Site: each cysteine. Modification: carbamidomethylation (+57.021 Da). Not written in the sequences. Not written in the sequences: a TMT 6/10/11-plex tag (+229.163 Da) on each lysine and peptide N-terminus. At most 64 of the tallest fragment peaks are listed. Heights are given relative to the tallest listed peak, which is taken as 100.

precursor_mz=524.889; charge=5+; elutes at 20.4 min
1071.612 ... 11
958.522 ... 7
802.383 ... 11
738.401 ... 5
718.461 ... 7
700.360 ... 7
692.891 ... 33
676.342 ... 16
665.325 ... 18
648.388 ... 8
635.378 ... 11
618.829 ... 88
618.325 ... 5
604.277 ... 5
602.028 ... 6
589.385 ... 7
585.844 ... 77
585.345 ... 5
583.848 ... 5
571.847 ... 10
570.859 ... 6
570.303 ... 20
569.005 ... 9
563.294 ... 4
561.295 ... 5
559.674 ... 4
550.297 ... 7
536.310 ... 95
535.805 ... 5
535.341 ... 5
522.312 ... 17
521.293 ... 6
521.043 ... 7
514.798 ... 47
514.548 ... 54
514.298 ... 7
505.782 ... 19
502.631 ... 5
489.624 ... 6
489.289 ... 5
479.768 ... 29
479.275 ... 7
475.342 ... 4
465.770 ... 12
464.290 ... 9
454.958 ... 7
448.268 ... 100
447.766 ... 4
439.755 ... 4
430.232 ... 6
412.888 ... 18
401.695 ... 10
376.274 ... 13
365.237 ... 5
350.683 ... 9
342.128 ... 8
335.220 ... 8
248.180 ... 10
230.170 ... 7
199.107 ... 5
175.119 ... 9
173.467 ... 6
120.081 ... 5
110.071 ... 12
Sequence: GRWETVLVVDPEDPEHKR
Assignment confidence: near certain, 99%
Alternatives: nothing close
Modifications: only the fixed ones
Formula: C111[13C]8H188N30[15N]2O34
Calculated monoisotopic mass: 2619.4175 Da
Intensity explained: 59%
From protein: Putative mitochondrion protein (CTHT_0058180, G0SCR7)
Location: 178-195
Species: Chaetomium thermophilum
Precursor neutral mass: 2619.409 Da
Residues the ladder does not order: G1-T5, P14-E15, H16-K17
Annotated peaks: {"175.119": "y1", "335.220": "y3++", "448.268": "y5++", "505.782": "y6++", "570.303": "y7++", "618.829": "y8++", "412.888": "y8+++", "676.342": "y9++", "430.232": "b5++", "958.522": "b6", "479.768": "b6++", "1071.612": "b7", "536.310": "b7++", "585.844": "b8++", "635.378": "b9++", "692.891": "b10++", "439.755": "y5-NH3++", "561.295": "y7-H2O++", "342.128": "int. DPE", "110.071": "imm H", "230.170": "tag ion"}

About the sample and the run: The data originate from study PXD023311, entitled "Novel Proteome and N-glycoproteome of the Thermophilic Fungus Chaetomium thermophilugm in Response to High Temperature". The sample was prepared from Thermochaetoides thermophila. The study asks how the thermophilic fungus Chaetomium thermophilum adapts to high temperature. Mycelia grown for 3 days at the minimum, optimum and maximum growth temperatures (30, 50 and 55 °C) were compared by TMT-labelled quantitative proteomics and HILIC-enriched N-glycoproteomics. The sample: strain: CGMCC 3.17990; material: mycelium; medium: CCM medium; time: 3 days growth; temperature: 30, 50 and 55 °C mixed in one TMT set; fraction: 14. The proteins were cleaved with trypsin. The instrument in this experiment was Q Exactive Plus; ions were fragmented by HCD.